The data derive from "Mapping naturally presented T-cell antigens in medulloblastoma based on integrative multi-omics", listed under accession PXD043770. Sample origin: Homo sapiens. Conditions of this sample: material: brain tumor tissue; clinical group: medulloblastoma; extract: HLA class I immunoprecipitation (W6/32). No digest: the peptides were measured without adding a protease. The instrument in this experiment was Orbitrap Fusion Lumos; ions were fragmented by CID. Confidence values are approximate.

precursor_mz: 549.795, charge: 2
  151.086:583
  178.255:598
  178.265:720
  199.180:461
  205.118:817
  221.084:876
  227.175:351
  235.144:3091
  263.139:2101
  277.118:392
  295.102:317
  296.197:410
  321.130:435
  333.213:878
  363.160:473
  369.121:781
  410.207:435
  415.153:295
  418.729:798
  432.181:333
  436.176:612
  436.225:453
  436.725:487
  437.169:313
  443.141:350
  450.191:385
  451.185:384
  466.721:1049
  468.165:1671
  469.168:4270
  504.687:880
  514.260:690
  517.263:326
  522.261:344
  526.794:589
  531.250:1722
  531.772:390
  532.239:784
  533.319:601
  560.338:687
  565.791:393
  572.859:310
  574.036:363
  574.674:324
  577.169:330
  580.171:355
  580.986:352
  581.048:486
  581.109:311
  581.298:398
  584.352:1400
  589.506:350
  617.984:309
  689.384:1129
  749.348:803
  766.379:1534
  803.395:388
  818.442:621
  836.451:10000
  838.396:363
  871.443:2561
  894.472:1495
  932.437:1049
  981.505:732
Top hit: YVFENIKSV 99%
Elemental formula: C52H79N11O15; Theoretical neutral mass: 1097.5757 Da; Intensity explained: 44%; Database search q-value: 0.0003; Protein: Anion exchange transporter (SLC26A7, Q8TE54); Protein positions: 218-226; Order taken from the database: Y1-V2, N5-I6
Peak assignments: 205.118 y2, 333.213 y3, 560.338 y5, 689.384 y6, 836.451 y7, 418.729 y7++, 263.139 b2, 410.207 b3, 766.379 b6, 894.472 b7, 981.505 b8, 818.442 y7-H2O, 749.348 b6-NH3, 235.144 a2, 277.118 FE internal